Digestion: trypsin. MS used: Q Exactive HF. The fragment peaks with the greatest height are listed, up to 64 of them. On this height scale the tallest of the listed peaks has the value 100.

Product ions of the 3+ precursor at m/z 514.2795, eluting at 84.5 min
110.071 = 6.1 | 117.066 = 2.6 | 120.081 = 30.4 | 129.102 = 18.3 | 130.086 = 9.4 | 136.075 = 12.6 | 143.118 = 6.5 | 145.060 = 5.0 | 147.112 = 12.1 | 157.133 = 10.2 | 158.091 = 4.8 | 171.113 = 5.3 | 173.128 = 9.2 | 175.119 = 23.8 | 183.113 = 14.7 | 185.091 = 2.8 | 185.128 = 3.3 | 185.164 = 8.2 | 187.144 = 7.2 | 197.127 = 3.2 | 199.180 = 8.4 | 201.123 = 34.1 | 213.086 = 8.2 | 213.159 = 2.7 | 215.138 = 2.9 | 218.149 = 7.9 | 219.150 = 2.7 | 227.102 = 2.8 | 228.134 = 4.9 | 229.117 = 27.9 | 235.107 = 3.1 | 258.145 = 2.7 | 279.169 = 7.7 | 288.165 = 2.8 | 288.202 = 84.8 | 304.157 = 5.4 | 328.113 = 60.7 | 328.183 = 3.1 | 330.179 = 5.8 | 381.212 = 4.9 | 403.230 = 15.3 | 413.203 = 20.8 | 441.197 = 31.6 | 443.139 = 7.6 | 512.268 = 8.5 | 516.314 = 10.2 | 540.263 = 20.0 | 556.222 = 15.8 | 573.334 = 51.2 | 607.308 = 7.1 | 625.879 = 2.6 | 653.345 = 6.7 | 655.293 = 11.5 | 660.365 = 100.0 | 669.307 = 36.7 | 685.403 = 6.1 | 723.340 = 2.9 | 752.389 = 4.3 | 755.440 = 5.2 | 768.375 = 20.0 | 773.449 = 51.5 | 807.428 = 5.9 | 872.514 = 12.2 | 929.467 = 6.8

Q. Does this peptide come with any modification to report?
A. Nope.

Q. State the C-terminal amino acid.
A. Arginine, written R.

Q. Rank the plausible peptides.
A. LDPDDIVLSGIDLR
Conf.: 99%

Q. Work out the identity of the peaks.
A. {"SG-CO internal": 117.066, "GI-CO internal": 143.118, "SG internal": 145.060, "y1-NH3": 158.091, "GI internal": 171.113, "y1": 175.119, "DP-CO internal": 185.091, "IV-CO internal": 185.164, "a2": 201.123, "DP internal": 213.086, "IV internal": 213.159, "b2": 229.117, "LSG internal": 258.145, "y2": 288.202, "DPD internal": 328.113, "DIV internal": 328.183, "y3": 403.230, "a4": 413.203, "b4": 441.197, "DPDD internal": 443.139, "y4": 516.314, "PDDIV internal": 540.263, "b5": 556.222, "y5": 573.334, "PDDIVL internal": 653.345, "y6": 660.365, "b6": 669.307, "y7-H2O": 755.440, "b7": 768.375, "y7": 773.449, "y8": 872.514}

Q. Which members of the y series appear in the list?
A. y1, y2, y3, y4, y5, y6, y7 and y8.